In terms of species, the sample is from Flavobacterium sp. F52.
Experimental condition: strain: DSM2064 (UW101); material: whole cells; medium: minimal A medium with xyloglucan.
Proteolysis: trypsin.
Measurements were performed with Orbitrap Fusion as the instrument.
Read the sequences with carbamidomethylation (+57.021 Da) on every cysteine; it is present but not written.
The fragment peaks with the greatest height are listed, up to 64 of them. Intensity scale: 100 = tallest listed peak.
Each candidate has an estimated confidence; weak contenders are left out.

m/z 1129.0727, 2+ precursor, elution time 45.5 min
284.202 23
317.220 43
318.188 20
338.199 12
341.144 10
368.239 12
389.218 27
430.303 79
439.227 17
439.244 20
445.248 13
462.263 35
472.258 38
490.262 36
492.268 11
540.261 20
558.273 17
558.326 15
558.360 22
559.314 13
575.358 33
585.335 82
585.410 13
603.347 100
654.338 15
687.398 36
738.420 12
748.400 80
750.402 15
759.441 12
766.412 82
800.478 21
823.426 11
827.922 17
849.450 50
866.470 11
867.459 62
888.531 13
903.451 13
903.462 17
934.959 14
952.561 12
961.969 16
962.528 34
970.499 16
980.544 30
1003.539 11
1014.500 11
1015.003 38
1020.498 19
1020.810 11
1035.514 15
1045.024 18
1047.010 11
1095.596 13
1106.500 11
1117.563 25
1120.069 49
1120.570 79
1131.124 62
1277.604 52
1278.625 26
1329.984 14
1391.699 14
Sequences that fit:
1. GIFATLYTLCDDSLEQLVAK, probability 0.99
Formula: C101H161N23O33S | Cleavages seen: 13 of 19 | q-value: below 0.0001 | Observed mass: 2256.131 Da | Order not fixed by the main ion series: G1-F3, D11-S13, V18-K20
Peaks accounted for:
284.202 23 ?
317.220 43 y3
318.188 20 ?
338.199 12 ?
341.144 10 ?
368.239 12 ?
389.218 27 b4
430.303 79 y4
439.227 17 ?
439.244 20 ?
445.248 13 ?
462.263 35 ?
472.258 38 b5-H2O
490.262 36 b5
492.268 11 ?
540.261 20 ?
558.273 17 ?
558.326 15 ?
558.360 22 y5
559.314 13 ?
575.358 33 a6
585.335 82 b6-H2O
585.410 13 ?
603.347 100 b6
654.338 15 ?
687.398 36 y6
738.420 12 a7
748.400 80 b7-H2O
750.402 15 ?
759.441 12 ?
766.412 82 b7
800.478 21 y7
823.426 11 ?
827.922 17 ?
849.450 50 b8-H2O
866.470 11 ?
867.459 62 b8
888.531 13 ?
903.451 13 ?
903.462 17 ?
934.959 14 y16²⁺
952.561 12 ?
961.969 16 y17-NH3²⁺
962.528 34 b9-H2O
970.499 16 y17²⁺
980.544 30 b9
1003.539 11 ?
1014.500 11 ?
1015.003 38 ?
1020.498 19 ?
1020.810 11 ?
1035.514 15 y18-NH3²⁺
1045.024 18 ?
1047.010 11 ?
1095.596 13 ?
1106.500 11 ?
1117.563 25 y10
1120.069 49 p-H2O²⁺
1120.570 79 p-NH3²⁺
1131.124 62 ?
1277.604 52 y11
1278.625 26 ?
1329.984 14 ?
1391.699 14 ?